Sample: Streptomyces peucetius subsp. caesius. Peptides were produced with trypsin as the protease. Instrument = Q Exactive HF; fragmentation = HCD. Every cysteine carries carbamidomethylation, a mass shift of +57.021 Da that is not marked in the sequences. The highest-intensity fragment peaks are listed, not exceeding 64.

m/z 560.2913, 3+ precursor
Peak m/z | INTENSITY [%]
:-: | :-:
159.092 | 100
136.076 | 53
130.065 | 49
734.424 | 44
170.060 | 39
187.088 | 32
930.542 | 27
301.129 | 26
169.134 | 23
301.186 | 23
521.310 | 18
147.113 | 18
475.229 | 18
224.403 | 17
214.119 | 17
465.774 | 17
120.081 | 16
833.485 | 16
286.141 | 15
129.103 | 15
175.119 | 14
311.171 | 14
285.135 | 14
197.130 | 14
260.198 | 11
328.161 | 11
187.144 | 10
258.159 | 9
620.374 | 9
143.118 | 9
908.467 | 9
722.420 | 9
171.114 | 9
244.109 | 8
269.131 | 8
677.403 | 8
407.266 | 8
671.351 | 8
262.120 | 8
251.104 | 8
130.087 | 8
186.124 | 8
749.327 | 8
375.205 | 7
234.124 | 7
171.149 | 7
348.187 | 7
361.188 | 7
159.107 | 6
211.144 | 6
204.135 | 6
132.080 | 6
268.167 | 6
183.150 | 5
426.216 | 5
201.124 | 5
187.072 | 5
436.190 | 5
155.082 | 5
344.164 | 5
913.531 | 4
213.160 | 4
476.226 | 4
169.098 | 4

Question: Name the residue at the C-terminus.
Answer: Residue: lysine (K).

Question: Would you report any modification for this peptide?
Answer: Negative.

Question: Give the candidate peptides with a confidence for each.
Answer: {"GGWVADYPVNVNFIK": 0.99}

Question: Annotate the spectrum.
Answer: 120.081 imm F, 129.103 y(1)-18, 130.087 y(1)-17, 136.076 imm Y, 143.118 internal VA-28, 147.113 y(1), 159.092 imm W, 169.134 internal PV-28, 171.114 internal VA, 186.124 internal VN-28, 187.072 internal AD, 197.130 internal PV, 204.135 y(3)^2+, 214.119 internal VN, 234.124 internal NF-28, 244.109 internal GW, 260.198 y(2), 262.120 internal NF, 286.141 internal VAD, 301.129 b(3), 311.171 internal PVN, 328.161 internal NVN, 361.188 internal VNF, 375.205 internal NFI, 407.266 y(3), 465.774 y(8)^2+, 475.229 internal NVNF, 521.310 y(4), 620.374 y(5), 671.351 internal PVNVNF, 734.424 y(6), 749.327 b(7), 833.485 y(7), 930.542 y(8)

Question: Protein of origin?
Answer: ABC transporter substrate-binding protein (OGH68_23870, A0ABY6IDD0), residues 437 to 451.